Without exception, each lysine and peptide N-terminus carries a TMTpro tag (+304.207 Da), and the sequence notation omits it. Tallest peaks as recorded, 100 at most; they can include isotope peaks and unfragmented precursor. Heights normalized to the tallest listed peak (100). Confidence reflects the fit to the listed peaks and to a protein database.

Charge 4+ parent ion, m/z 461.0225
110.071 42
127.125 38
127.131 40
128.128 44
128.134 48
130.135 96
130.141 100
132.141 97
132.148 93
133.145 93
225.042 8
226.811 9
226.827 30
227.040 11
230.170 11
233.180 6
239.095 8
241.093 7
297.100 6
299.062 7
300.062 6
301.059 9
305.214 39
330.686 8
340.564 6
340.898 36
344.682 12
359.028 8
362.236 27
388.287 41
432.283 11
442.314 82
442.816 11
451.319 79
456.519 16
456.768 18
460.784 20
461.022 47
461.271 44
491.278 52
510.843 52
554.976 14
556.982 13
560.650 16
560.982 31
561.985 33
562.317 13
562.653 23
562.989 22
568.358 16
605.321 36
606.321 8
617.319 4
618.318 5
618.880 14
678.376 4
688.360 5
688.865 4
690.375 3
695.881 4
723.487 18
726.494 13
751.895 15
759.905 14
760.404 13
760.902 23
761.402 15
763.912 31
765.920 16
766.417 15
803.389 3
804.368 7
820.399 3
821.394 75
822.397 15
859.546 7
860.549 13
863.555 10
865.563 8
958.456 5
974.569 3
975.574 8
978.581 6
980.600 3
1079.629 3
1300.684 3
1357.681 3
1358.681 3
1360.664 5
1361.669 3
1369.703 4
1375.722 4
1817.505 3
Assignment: GENTDHKK 0.99
Modified residues: only the fixed ones
Molecular formula: C61[13C]21H136N16[15N]6O24
Precursor error: -0.8 ppm
Bonds covered: 7 of 7
Protein's organism: Bdellovibrio bacteriovorus
Residues whose order the peaks leave open: none
Identified fragments: 110.071 is Imm-H; 127.125 is reporter ion; 127.131 is reporter ion; 128.128 is reporter ion; 128.134 is reporter ion; 130.135 is reporter ion; 130.141 is reporter ion; 132.141 is reporter ion; 132.148 is reporter ion; 133.145 is reporter ion; 305.214 is intact tag; 340.898 is y3^3; 362.236 is b1; 442.314 is y2^2; 442.816 is y2^2 isotope; 451.319 is y1; 456.519 is prec-H2O^4; 456.768 is prec-NH3^4; 461.022 is prec^4; 461.271 is prec^4 isotope; 491.278 is b2; 510.843 is y3^2; 568.358 is y4^2; 605.321 is b3; 606.321 is b3 isotope; 618.880 is y5^2; 688.360 is b4-H2O; 695.881 is b7^2; 803.389 is b5-H2O; 804.368 is b5-NH3; 821.394 is b5; 822.397 is b5 isotope; 958.456 is b6

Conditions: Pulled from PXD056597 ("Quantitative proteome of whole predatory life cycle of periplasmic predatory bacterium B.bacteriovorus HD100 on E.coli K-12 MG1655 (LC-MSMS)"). The biological material was derived from Bdellovibrio bacteriovorus HD100. Recorded for this sample: strain: HD100 and K-12 MG1655; material: cell pellet; genotype: wild type; medium: Ca/HEPES buffer. Enzyme: trypsin. The instrument used was Orbitrap Fusion Lumos.